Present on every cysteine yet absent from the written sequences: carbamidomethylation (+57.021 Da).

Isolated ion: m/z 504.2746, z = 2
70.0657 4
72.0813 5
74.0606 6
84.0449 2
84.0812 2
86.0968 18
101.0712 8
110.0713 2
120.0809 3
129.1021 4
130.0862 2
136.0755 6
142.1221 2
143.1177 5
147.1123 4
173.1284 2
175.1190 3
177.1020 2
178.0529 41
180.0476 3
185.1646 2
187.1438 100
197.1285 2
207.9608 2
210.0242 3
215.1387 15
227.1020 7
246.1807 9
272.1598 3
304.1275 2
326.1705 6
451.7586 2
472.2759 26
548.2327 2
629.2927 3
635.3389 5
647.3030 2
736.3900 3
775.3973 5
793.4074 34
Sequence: TLGTYPEVK
P(correct): 99%
PTMs: none | Theoretical neutral mass: 1006.5335 Da | Mass error: +1.1 ppm | Bond coverage: 6 of 8 | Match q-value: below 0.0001 | From protein: glycerophosphodiester phosphodiesterase (RAM_46605, A0A9R0UEA7) | Protein positions: 182-190 | Order taken from the database: T1-L2, P6-E7
Annotated peaks:
70.0657 P immonium
72.0813 V immonium
74.0606 a1
84.0449 E-H2O immonium
84.0812 K-NH3 immonium
86.0968 L/I immonium
129.1021 y1-H2O
130.0862 y1-NH3
136.0755 Y immonium
147.1123 y1
187.1438 a2
197.1285 b2-H2O
215.1387 b2
227.1020 internal PE
246.1807 y2
272.1598 b3
326.1705 internal PEV
472.2759 y4
635.3389 y5
736.3900 y6
775.3973 y7-H2O
793.4074 y7

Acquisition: Sample source (organism): Amycolatopsis mediterranei S699. The sample: material: cells. Enzyme used for proteolysis: trypsin. Tandem mass spectra were obtained on Q Exactive.